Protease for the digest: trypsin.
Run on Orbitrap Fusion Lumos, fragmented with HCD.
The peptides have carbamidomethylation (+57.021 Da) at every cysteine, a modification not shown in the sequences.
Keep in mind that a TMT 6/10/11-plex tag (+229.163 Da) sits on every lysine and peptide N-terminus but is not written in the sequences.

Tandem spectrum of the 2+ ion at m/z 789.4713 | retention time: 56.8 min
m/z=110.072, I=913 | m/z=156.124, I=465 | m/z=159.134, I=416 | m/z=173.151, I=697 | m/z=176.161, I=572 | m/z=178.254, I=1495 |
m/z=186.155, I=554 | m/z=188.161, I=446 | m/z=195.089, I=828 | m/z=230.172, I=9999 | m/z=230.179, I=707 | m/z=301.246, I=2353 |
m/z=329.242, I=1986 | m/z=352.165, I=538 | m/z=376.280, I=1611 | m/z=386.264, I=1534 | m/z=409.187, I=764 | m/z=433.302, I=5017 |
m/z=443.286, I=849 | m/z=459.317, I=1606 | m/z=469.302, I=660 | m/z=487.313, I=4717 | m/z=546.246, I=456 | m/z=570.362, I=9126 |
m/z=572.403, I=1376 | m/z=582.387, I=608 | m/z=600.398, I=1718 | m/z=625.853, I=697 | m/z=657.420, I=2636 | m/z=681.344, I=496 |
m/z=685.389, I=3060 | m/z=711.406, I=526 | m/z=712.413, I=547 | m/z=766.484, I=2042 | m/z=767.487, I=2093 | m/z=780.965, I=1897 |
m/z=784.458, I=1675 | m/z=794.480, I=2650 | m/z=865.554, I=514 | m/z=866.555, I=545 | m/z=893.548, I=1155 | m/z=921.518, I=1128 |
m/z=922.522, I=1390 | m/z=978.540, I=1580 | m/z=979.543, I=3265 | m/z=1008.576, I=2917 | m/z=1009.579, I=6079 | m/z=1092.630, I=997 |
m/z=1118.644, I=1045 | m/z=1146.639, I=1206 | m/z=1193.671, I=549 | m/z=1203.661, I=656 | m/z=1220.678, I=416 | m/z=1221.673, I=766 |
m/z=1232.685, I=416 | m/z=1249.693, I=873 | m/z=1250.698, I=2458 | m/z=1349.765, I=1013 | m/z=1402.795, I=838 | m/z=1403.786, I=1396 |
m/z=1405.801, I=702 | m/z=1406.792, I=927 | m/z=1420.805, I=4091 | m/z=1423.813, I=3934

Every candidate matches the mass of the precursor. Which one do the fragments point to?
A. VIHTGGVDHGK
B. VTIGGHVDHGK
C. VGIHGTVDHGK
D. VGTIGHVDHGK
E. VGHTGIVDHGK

Candidate D, VGTIGHVDHGK.

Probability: 0.99
Assigned peaks: intact tag at 230.17, y3 at 570.36, y2 at 433.30, b3 at 487.31, y4 at 685.39, b8 at 1008.58, b6 at 794.48, b5 at 657.42, a1 at 301.25, a6 at 766.48, b1 at 329.24, b4 at 600.40, y5 at 784.46, y1 at 376.28, a3 at 459.32, y7 at 978.54, b2 at 386.26, a4 at 572.40, b7 at 893.55, y6 at 921.52, imm H at 110.07, y10 at 1249.69, int. GH at 195.09, int. GHVD at 409.19, b3-H2O at 469.30, b4-H2O at 582.39, a7 13C at 866.56, int. HVD at 352.17, a7 at 865.55